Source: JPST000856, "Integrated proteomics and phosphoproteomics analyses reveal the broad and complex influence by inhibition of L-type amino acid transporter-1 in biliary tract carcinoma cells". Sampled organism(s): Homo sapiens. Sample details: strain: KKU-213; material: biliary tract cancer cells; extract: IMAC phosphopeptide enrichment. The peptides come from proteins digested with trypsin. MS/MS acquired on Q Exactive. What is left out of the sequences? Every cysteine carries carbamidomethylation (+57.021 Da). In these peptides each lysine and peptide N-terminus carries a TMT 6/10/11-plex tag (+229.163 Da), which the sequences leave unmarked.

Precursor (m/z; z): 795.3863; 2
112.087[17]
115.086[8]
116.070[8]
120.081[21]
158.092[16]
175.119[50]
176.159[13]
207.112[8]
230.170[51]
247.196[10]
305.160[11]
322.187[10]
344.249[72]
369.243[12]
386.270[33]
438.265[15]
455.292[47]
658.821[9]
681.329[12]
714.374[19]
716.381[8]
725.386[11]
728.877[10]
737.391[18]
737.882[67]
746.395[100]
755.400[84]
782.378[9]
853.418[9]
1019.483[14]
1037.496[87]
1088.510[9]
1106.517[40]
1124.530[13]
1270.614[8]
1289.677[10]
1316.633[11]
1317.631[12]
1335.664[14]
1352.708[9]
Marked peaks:
746.395: precursor-H3PO4++
1037.496: y10+
230.170: intact tag
175.119: y1+
455.292: b2-H3PO4+
1106.517: y11-H3PO4+
386.270: b1+
120.081: imm(F)
112.087: imm(R-NH3)
158.092: y1-NH3+
1019.483: y10-H2O+
681.329: y6+
305.160: y2-NH3+
322.187: y2+
782.378: y7+
853.418: y8+
Putative IDs:
1) RS(+79.97)PSATGQSSFR, probability 98%
Modifications: phosphorylation on S2
Elemental formula: C60[13C]4H106N20[15N]O24P
Theoretical neutral mass: 1588.7562 Da
Matched intensity: 53%
Backbone bonds with an ion: 7 of 11
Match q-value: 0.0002
From protein: Microtubule-associated serine/threonine-protein kinase 4 (MAST4, O15021)
Location: 2439-2450
Organism: Homo sapiens
Order taken from the database: P3-S4, G7-S10